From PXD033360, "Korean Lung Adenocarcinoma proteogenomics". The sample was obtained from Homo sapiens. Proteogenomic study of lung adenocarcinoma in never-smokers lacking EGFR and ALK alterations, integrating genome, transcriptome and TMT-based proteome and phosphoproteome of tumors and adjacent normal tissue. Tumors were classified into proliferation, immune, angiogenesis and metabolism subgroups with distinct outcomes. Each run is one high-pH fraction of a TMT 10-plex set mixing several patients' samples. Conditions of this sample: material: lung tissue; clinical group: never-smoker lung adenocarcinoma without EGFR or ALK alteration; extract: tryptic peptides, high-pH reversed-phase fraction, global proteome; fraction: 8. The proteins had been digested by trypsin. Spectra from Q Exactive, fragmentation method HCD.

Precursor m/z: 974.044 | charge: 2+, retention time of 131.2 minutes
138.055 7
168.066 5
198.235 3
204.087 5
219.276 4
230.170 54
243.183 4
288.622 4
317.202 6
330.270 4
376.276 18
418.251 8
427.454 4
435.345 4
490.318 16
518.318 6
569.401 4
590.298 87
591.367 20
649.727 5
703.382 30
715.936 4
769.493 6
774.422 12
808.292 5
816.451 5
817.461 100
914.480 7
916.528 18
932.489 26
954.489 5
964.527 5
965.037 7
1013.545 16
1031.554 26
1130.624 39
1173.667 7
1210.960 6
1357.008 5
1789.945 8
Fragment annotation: 376.276 = y1 +K[TMT6plex] | 490.318 = y2 +N | 591.367 = y3 +T | 817.461 = y5 +PE | 916.528 = y6 +V | 1173.667 = y9 +GTV | 317.202 = b1 +[TMT6plex]-S | 418.251 = b2 +T | 590.298 = b4 +GD | 703.382 = b5 +I | 774.422 = b6 +A | 932.489 = b8 +GT | 1031.554 = b9 +V | 1130.624 = b10 +V | 914.480 = b8-H2O | 1013.545 = b9-H2O | 965.037 = precursor-H2O(2+) | 230.170 = cleaved tag
Match: [TMT6plex]-STGDIAGTVVPETNK[TMT6plex] (very strong, 99%)
PTMs: a TMT 6/10/11-plex tag on the N-terminus and a TMT 6/10/11-plex tag on K15 | Chemical formula: C78[13C]8H145N19[15N]2O29 | Monoisotopic mass: 1946.0726 Da | Explained intensity: 82% | Bonds covered: 11 of 14 | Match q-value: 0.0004 | From protein: Tight junction protein 2 (TJP2, Q9UDY2) | Measured neutral mass: 1946.073 Da | Order not fixed by the main ion series: G3-D4, G7-T8, P11-E12